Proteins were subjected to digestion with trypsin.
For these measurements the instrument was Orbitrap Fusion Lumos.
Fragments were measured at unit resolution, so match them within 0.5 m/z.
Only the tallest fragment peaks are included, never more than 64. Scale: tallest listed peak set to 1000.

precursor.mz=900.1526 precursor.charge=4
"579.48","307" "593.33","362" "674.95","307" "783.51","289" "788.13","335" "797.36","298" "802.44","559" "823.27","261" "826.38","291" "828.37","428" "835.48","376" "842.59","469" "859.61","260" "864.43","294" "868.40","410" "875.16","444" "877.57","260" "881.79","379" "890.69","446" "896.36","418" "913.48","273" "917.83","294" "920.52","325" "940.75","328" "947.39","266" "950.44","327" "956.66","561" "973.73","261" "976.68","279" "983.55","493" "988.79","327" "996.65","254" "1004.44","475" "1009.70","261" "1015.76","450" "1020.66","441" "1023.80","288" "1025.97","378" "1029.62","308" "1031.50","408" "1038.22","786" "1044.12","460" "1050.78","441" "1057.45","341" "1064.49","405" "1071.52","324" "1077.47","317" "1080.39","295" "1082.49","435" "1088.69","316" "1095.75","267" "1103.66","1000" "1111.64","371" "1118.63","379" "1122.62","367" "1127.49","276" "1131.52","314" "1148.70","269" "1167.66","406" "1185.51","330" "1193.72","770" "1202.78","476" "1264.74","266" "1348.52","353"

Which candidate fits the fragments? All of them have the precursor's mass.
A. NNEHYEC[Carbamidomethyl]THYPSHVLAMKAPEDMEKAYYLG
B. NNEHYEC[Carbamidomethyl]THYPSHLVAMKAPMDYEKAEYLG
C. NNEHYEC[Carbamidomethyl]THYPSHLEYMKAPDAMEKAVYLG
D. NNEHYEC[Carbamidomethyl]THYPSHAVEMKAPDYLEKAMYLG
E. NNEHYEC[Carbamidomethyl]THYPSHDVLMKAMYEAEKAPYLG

C = NNEHYEC[Carbamidomethyl]THYPSHLEYMKAPDAMEKAVYLG.

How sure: confident
Peak labels: 593.33 is b9++; 674.95 is b10++; 947.39 is b7; 956.66 is b15++; 1038.22 is b16++; 1077.47 is y19++; 1103.66 is b17++; 1167.66 is b18++; 1185.51 is b9; 1193.72 is y11; 1264.74 is y12; 1348.52 is b10